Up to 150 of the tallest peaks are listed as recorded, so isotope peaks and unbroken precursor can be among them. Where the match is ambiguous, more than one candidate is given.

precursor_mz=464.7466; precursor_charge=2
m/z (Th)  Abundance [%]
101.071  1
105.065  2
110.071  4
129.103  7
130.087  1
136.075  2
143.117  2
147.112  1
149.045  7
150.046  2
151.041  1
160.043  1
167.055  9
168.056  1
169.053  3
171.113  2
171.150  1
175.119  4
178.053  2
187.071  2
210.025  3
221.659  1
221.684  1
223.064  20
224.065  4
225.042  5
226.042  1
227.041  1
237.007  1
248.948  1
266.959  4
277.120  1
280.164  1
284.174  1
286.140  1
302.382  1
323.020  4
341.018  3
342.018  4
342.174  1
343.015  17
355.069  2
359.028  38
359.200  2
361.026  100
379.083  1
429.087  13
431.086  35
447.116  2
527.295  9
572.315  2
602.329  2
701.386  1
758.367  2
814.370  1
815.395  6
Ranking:
  IGGEVNPSR | probable
PTMs: none; Formula: C38H65N13O14; Theoretical neutral mass: 927.4774 Da; Precursor error: +1.3 ppm; Matched intensity: 6%; Bonds covered: 5 of 8; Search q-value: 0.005; Stretches of unproven order: G3-E4, V5-N6, P7-S8
Assignments:
y1: 175.119
y3: 359.200
y5: 572.315
y7: 758.367
y8: 815.395
b2: 171.113
y3-NH3: 342.174
a2: 143.117

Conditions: The proteins were cleaved with trypsin. Data were collected on Orbitrap Fusion. Fragments with a clear isotope pattern were recalculated as singly charged ions.